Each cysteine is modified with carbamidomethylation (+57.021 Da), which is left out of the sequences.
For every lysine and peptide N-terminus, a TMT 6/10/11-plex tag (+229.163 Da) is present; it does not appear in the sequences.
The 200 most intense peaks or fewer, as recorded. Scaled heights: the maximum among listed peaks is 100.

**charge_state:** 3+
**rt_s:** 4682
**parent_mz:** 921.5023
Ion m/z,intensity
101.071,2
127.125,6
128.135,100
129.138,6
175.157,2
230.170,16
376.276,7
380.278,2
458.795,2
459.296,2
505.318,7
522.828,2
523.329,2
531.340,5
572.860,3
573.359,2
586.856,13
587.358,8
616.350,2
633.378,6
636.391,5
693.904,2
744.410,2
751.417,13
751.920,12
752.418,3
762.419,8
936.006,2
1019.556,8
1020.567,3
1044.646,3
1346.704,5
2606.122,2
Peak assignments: 128.135 reporter ion, 230.170 whole tag, 586.856 b6^2, 751.417 b9^2, 751.920 b9^2+i, 762.419 y4, 587.358 b6^2+i, 1019.556 y7, 376.276 y1, 505.318 y2, 129.138 reporter ion, 633.378 y3, 127.125 reporter ion, 636.391 b7^2, 1044.646 b5, 752.418 b9^2+2i, 1020.567 y7+i, 616.350 y3-NH3, 522.828 b5^2, 523.329 b5^2+i, 693.904 b8^2, 744.410 y4-H2O, 101.071 imm(Q), 458.795 b4^2
Putative peptide: SKLEQQVDDLEGSLEQEK
Match probability: 0.99
Error: -3.7 ppm
Explained intensity: 90%
Order not fixed by the main ion series: S1-E4, L10-E11, G12-L14

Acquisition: Sample: Danio rerio. Sample conditions: material: liver; time: 21 days exposure. Proteins were cut into peptides with trypsin. Instrument of acquisition: Q Exactive.